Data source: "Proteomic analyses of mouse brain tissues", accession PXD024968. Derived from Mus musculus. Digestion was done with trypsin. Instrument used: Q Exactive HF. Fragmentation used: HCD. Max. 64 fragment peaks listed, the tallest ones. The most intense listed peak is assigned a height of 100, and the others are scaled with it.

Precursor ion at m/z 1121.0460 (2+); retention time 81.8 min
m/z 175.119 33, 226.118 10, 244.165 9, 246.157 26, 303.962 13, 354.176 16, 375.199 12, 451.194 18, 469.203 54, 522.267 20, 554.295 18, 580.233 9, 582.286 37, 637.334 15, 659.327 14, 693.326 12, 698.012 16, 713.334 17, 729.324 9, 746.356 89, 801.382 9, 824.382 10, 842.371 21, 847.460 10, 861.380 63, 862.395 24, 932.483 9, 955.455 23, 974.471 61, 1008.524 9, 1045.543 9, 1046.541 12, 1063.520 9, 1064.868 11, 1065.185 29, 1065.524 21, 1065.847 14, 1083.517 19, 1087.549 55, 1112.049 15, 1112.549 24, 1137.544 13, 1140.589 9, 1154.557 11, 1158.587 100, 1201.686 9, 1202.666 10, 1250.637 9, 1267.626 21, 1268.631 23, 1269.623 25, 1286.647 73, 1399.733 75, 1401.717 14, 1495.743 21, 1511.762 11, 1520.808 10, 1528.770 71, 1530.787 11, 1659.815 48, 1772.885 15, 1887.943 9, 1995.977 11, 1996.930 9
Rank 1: (-17.03)-QNKDLMELQALIDSHFEAR [highly likely, 90%]
Modifications: cyclisation to pyroglutamate on the N-terminus; Molecular formula: C97H153N27O32S; Precursor error: -5.4 ppm; Explained intensity: 80%; Backbone bonds with an ion: 18 of 18; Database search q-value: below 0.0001; Source protein: Troponin T, fast skeletal muscle (Tnnt3, Q9QZ47); Position in protein: 78-96; Precursor neutral mass: 2240.077 Da; Order taken from the database: none
Interpreted peaks:
m/z 175.119 33 "y1", 226.118 10 "?", 244.165 9 "?", 246.157 26 "y2", 303.962 13 "?", 354.176 16 "b3", 375.199 12 "y3", 451.194 18 "b4-H2O", 469.203 54 "b4", 522.267 20 "y4", 554.295 18 "a5", 580.233 9 "?", 582.286 37 "b5", 637.334 15 "?", 659.327 14 "y5", 693.326 12 "?", 698.012 16 "?", 713.334 17 "b6", 729.324 9 "y6-NH3", 746.356 89 "y6", 801.382 9 "?", 824.382 10 "?", 842.371 21 "b7", 847.460 10 "?", 861.380 63 "y7", 862.395 24 "?", 932.483 9 "?", 955.455 23 "b8", 974.471 61 "y8", 1008.524 9 "y17^2", 1045.543 9 "?", 1046.541 12 "?", 1063.520 9 "?", 1064.868 11 "?", 1065.185 29 "?", 1065.524 21 "y18^2", 1065.847 14 "?", 1083.517 19 "b9", 1087.549 55 "y9", 1112.049 15 "precursor-H2O^2", 1112.549 24 "precursor-NH3^2", 1137.544 13 "b10-NH3", 1140.589 9 "y10-H2O", 1154.557 11 "b10", 1158.587 100 "y10", 1201.686 9 "?", 1202.666 10 "?", 1250.637 9 "?", 1267.626 21 "b11", 1268.631 23 "y11-H2O", 1269.623 25 "y11-NH3", 1286.647 73 "y11", 1399.733 75 "y12", 1401.717 14 "?", 1495.743 21 "b13", 1511.762 11 "y13-NH3", 1520.808 10 "?", 1528.770 71 "y13", 1530.787 11 "?", 1659.815 48 "y14", 1772.885 15 "y15", 1887.943 9 "y16", 1995.977 11 "b17", 1996.930 9 "?"